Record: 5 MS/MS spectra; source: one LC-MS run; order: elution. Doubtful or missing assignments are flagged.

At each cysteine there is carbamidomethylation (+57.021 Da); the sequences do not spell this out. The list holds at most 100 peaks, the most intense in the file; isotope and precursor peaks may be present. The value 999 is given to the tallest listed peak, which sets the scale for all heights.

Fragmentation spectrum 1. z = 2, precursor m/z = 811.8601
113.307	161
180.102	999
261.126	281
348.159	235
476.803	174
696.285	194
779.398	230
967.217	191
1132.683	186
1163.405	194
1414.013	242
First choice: IM[Oxidation]SEATNTEQM[Oxidation]AHK - possible
Peak annotations:
ion	m/z
b2+	261.126
b3+	348.159

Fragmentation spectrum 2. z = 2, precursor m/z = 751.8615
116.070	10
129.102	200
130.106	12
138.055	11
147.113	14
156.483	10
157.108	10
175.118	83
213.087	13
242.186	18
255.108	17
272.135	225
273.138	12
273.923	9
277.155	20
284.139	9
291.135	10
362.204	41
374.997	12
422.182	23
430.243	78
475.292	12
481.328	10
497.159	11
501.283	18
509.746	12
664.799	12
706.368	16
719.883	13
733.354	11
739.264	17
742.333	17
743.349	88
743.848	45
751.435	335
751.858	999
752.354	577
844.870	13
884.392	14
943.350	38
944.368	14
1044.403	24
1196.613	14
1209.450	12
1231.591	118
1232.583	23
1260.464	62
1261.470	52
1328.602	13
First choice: RDPHLACVSYER - probable
Peak annotations:
ion	m/z
y1-H2O+	157.108
y1+	175.118
int(DP)	213.087
b2-NH3+	255.108
b2+	272.135
b2+ isotope	273.138
b9-H2O++	509.746
b11++	664.799
p-NH3++	743.349
p-NH3++ isotope	743.848
p++	751.858
p++ isotope	752.354
y7+	884.392
y10+	1231.591
b11+	1328.602

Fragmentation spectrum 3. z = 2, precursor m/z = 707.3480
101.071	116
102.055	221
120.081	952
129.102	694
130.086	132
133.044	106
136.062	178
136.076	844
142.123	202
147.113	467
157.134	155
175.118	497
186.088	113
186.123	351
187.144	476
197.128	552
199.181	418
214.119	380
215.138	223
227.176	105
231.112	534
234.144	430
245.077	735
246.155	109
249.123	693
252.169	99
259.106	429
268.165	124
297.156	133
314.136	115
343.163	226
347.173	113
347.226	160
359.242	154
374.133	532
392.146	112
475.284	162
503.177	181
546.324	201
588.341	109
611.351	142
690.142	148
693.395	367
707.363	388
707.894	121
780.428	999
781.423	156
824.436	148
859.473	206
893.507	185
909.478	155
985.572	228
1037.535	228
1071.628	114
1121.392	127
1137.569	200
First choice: EFDEISFAQLSK - confident
Peak annotations:
ion	m/z
immonium Q	101.071
a1+	102.055
immonium F	120.081
y1-H2O+	129.102
y1-NH3+	130.086
y1+	147.113
y2+	234.144
int(DE)	245.077
a2+	249.123
b2-H2O+	259.106
int(FAQ)	347.173
y3+	347.226
b3-H2O+	374.133
b3+	392.146
y4+	475.284
b4-H2O+	503.177
y5+	546.324
y6+	693.395
y7+	780.428
y8+	893.507
y10+	1137.569

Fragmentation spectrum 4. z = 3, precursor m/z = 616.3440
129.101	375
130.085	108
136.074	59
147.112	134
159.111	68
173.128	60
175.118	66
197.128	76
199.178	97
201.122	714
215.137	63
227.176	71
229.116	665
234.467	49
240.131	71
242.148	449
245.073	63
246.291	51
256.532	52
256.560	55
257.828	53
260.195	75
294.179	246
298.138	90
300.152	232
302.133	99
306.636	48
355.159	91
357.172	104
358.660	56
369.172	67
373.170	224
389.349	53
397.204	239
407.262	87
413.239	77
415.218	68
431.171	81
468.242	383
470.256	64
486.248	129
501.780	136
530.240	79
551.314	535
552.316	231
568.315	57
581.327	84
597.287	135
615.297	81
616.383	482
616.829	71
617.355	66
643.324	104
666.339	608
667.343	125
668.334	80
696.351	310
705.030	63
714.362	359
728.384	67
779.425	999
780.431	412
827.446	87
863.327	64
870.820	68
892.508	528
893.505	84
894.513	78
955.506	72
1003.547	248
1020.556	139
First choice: VESVDLALQILDGSLFK - confident
Peak annotations:
ion	m/z
y1-H2O+	129.101
y1-NH3+	130.085
y1+	147.112
int(IL-CO)	199.178
a2+	201.122
int(IL)	227.176
b2+	229.116
int(LQ)	242.148
y2+	294.179
b3-H2O+	298.138
int(DLA)	300.152
int(SVD)	302.133
int(LDGS)	373.170
b4-H2O+	397.204
y3+	407.262
int(DLAL)	413.239
b4+	415.218
int(ESVD)	431.171
int(QILD)	470.256
y9-H2O++	501.780
b5+	530.240
y5+	551.314
y5+ isotope	552.316
b6+	643.324
y6+	666.339
y6+ isotope	667.343
b7-H2O+	696.351
b7+	714.362
y7+	779.425
y7+ isotope	780.431
b8+	827.446
y8+	892.508
y8+ isotope	893.505
y8+ 2nd isotope	894.513
b9+	955.506
y9-NH3+	1003.547
y9+	1020.556

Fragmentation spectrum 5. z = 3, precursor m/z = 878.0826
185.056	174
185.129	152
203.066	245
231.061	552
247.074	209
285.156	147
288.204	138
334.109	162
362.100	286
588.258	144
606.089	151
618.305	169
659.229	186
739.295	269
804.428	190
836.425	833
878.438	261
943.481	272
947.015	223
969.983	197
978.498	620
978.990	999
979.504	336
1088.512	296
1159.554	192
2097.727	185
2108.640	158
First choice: DDMDSLANVLTNIAAHVLSNSEM[Oxidation]R - probable
Peak annotations:
ion	m/z
int(LA)	185.129
a2+	203.066
b2+	231.061
int(DM)	247.074
int(ANV)	285.156
a3+	334.109
b3+	362.100
b6-H2O+	659.229
y6+	739.295
y15-CH4SO++	804.428
y15++	836.425
y18-NH3++	969.983
y18++	978.498
y9+	1088.512
y10+	1159.554

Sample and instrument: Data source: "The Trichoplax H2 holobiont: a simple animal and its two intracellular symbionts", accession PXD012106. Sample: Trichoplax sp. H2. Sample conditions: material: whole animals. Proteins were proteolysed with trypsin. Instrument and fragmentation method: Q Exactive, HCD.